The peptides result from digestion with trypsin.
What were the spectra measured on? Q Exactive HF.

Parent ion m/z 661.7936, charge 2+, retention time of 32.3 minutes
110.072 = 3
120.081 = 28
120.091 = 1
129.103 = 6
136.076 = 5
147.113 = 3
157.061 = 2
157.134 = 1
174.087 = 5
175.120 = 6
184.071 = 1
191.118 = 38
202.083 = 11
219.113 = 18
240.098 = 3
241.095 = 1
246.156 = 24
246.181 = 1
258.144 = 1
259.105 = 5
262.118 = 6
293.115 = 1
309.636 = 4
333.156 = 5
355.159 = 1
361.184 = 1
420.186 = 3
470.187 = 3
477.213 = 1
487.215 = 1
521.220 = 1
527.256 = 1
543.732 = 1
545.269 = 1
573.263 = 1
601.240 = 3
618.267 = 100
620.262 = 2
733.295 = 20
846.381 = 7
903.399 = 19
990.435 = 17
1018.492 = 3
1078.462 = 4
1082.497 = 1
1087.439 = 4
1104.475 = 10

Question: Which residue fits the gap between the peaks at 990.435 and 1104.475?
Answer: The step is 114.040; asparagine (N) has residue mass 114.043 and matches it.

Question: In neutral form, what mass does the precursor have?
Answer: 1321.573 Da, obtained as 2 × (m/z − 1.00728).

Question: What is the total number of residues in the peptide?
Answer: Length: 12 residues.

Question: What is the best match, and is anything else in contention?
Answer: AFNSGLDPC[Carbamidomethyl]DAR
Chance of being right: 99%

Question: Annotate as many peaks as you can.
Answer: imm(F) 120.08; internal NS-CO 174.09; y1 175.12; internal NS-H2O 184.07; a2 191.12; internal NS 202.08; b2 219.11; internal NSG-H2O 241.10; y2 246.16; internal SGL 258.14; internal NSG 259.11; internal FN 262.12; b3 333.16; y3 361.18; b4 420.19; b5 477.21; y4 521.22; y10-H2O++ 543.73; b6-NH3 573.26; y5-NH3 601.24; y5 618.27; y6 733.30; y7 846.38; y8 903.40; y9 990.44; y10 1104.48

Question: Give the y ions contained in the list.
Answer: y1, y2, y3, y4, y5, y6, y7, y8, y9 and y10.